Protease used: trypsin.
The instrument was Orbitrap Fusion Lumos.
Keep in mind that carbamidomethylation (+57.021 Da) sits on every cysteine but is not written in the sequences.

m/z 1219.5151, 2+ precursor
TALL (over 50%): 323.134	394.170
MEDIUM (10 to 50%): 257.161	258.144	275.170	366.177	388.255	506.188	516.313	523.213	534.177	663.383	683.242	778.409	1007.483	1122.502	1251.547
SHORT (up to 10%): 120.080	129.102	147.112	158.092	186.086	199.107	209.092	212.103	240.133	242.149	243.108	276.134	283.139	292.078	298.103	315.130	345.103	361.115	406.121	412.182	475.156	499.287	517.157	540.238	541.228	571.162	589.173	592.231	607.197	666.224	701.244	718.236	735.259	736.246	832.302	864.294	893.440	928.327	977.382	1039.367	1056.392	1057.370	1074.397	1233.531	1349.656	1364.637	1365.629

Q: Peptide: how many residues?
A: Peptide length = 20 residues.

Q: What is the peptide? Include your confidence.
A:
1) EPNAECMNQIEDNDDFQLQK - firm, 99%

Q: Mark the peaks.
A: b3-H2O 323.134, b4-H2O 394.170, b5-H2O 523.213, y10 1251.547, y5 663.383, y3 388.255, y2-NH3 258.144, b6-H2O 683.242, y6 778.409, y8 1007.483, y4 516.313, y2 275.170, internal DDFQ 506.188, y9 1122.502, internal CMNQ 534.177, y2-H2O 257.161, y4-NH3 499.287, internal QI 242.149, internal NAE 315.130, y10-H2O 1233.531, b4 412.182, b6 701.244, internal NA 186.086, internal FQ 276.134, y11 13C 1365.629, internal PNA 283.139, internal PN 212.103, y7 893.440, y11 1364.637, internal CMN 406.121, y1-H2O 129.102, b9-H2O 1056.392, y1 147.112, b9-NH3 1057.370, Imm-F 120.080, internal CM 292.078, b9 1074.397, b8-H2O 928.327, b2-H2O 209.092, b7 832.302, internal NA-CO 158.092, internal AEC 361.115, internal NQ 243.108, b5 541.228, internal DND 345.103, a2 199.107